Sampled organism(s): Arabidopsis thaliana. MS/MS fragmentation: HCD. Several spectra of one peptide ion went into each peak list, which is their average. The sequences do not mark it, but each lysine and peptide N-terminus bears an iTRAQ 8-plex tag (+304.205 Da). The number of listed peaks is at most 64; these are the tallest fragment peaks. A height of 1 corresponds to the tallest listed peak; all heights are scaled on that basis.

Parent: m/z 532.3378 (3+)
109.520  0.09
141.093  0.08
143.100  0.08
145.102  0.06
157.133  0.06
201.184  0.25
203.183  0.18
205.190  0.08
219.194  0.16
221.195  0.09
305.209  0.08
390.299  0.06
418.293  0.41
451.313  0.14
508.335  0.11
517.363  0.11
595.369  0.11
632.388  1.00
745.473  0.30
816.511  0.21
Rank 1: LVDLALASGK
Est. probability: 99%
Other contenders: none found
Modified residues: only the fixed ones
Molecular formula: C58[13C]14H127N17[15N]2O20
Monoisotopic mass: 1593.9915 Da
Share of listed intensity explained: 69%
Cleavages seen: 8 of 9
Taxon: Arabidopsis thaliana
Order not fixed by the main ion series: L6-A7
Interpreted peaks: 305.209 intact tag, 390.299 a1, 418.293 b1, 451.313 y1, 508.335 y2, 517.363 b2, 595.369 y3, 632.388 b3, 745.473 b4, 816.511 b5